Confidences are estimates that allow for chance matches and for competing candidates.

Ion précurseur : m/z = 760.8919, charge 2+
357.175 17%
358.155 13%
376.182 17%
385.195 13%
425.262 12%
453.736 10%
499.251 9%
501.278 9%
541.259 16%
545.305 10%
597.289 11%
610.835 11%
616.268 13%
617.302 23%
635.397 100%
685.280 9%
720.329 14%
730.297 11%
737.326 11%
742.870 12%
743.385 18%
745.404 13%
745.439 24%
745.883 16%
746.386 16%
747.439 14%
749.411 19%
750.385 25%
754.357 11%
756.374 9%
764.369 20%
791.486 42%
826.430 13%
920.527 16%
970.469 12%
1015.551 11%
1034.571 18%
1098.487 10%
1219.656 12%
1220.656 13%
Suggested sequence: DSVGQNEGVPLHLR, 0.99
PTMs: none | Formula: C64H105N21O22 | Error: -3.3 ppm | Bonds covered: 6 of 13 | Measured neutral mass: 1519.769 Da | Order not shown by the fragments: D1-V3, G4-Q5, G8-V9, P10-L11, H12-R14
Peak identities:
357.175 17% = ?
358.155 13% = ?
376.182 17% = ?
385.195 13% = ?
425.262 12% = y3
453.736 10% = ?
499.251 9% = ?
501.278 9% = ?
541.259 16% = ?
545.305 10% = ?
597.289 11% = ?
610.835 11% = ?
616.268 13% = ?
617.302 23% = ?
635.397 100% = y5
685.280 9% = ?
720.329 14% = ?
730.297 11% = b7
737.326 11% = ?
742.870 12% = ?
743.385 18% = ?
745.404 13% = ?
745.439 24% = ?
745.883 16% = ?
746.386 16% = ?
747.439 14% = ?
749.411 19% = ?
750.385 25% = ?
754.357 11% = ?
756.374 9% = ?
764.369 20% = ?
791.486 42% = y7
826.430 13% = ?
920.527 16% = y8
970.469 12% = ?
1015.551 11% = ?
1034.571 18% = y9
1098.487 10% = ?
1219.656 12% = y11
1220.656 13% = y11 isotope

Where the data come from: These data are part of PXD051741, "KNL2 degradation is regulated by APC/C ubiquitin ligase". The sample under study is from Arabidopsis thaliana. Conditions of this sample: extract: IgG bead affinity purification, in-gel tryptic digest. The peptides come from proteins digested with trypsin. Instrument for these spectra: maXis.